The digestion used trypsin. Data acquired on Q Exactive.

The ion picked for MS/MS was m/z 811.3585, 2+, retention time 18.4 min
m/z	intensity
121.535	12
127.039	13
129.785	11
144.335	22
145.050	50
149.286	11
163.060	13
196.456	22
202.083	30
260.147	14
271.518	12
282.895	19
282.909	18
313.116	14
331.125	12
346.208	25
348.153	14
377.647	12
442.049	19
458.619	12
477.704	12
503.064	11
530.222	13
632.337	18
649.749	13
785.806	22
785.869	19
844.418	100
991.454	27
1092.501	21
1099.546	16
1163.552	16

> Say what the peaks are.
y8 at 844.42, b2 at 202.08, y9 at 991.45, y3 at 346.21, y10 at 1092.50, y6 at 632.34, y11-CH4SO at 1099.55, b3-H2O at 313.12, b5 at 530.22, b3 at 331.13

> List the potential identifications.
NSEQATM(ox)PDNTAAQK
Confidence in the match: 0.99